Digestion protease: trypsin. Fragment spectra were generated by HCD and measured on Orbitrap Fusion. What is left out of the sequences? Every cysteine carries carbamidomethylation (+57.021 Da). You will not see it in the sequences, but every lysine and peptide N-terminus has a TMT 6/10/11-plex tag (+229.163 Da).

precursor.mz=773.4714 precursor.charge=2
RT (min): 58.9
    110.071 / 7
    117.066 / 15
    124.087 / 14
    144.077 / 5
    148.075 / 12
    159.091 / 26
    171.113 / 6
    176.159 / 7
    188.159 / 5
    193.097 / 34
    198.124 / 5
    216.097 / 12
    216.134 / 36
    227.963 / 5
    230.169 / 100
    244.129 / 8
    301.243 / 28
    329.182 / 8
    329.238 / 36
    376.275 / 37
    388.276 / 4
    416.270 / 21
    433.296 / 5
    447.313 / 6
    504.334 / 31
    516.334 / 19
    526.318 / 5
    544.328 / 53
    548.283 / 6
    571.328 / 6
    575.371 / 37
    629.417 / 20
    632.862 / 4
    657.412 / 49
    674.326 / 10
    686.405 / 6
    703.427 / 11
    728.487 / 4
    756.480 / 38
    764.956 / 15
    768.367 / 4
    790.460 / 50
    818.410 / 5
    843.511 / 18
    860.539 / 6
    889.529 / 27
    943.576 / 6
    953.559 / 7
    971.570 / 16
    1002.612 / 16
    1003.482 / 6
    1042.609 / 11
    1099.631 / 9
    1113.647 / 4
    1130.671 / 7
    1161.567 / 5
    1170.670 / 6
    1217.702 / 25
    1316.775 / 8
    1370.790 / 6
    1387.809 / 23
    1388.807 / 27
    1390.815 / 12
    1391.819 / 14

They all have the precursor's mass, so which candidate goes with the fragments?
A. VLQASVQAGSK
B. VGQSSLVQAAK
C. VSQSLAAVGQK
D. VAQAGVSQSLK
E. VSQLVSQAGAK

Answer E: VSQLVSQAGAK. Totals of matched b and y ions: 4 for A, 6 for B, 10 for C, 4 for D and 20 for E.

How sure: 99%
Peaks accounted for:
- y1 +K, 376.275
- y2 +A, 447.313
- y3 +G, 504.334
- y4 +A, 575.371
- y5 +Q, 703.427
- y6 +S, 790.460
- y7 +V, 889.529
- y8 +L, 1002.612
- y9 +Q, 1130.671
- y10 +S, 1217.702
- b1 +V, 329.238
- b2 +S, 416.270
- b3 +Q, 544.328
- b4 +L, 657.412
- b5 +V, 756.480
- b6 +S, 843.511
- b7 +Q, 971.570
- b8 +A, 1042.609
- b9 +G, 1099.631
- b10 +A, 1170.670
- y5-NH3, 686.405
- y9-NH3, 1113.647
- b3-H2O, 526.318
- b7-H2O, 953.559
- a1, 301.243
- a2, 388.276
- a3, 516.334
- a4, 629.417
- a5, 728.487
- a7, 943.576
- prec-NH3^2, 764.956
- internal SQ, 216.097
- internal SQL, 329.182
- intact tag, 230.169